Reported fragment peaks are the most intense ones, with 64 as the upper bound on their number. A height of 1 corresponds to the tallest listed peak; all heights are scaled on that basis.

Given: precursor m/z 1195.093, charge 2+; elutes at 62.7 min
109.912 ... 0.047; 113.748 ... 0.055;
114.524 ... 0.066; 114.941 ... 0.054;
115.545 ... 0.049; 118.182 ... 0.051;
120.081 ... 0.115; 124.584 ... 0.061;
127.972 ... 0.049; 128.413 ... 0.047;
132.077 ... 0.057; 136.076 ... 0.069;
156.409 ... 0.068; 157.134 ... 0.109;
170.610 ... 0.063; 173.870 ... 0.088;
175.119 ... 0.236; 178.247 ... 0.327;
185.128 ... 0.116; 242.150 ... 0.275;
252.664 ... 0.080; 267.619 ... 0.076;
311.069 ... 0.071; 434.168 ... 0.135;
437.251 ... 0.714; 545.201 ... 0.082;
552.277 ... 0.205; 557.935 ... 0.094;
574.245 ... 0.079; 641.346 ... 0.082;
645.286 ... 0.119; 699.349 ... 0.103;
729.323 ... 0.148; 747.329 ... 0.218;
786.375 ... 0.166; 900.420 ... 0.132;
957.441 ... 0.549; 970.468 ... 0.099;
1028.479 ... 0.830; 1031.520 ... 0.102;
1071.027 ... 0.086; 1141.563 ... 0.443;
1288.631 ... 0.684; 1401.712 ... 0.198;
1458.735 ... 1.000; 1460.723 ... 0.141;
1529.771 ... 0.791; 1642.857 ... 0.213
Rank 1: ALGFGGDELAGLFIAGNSFDYVR - near certain
PTMs: none; Theoretical neutral mass: 2388.1750 Da; Measured neutral mass: 2388.171 Da; Residues the ladder does not order: A1-L2, F4-E8, Y21-V22
Annotation:
F immonium	120.081
Y immonium	136.076
a2	157.134
y1	175.119
b2	185.128
b3	242.150
y3	437.251
y4	552.277
y5	699.349
b8-H2O	729.323
b8	747.329
y6	786.375
y7	900.420
y8	957.441
b11-H2O	970.468
y9	1028.479
y10	1141.563
y11	1288.631
y12	1401.712
y13	1458.735
y14	1529.771
y15	1642.857

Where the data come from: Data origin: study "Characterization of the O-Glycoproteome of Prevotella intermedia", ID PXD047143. Sample species: Prevotella intermedia ATCC 25611 = DSM 20706. Sample details: strain: ATCC 25611. Digested with trypsin. What were the spectra measured on? Orbitrap Fusion Lumos.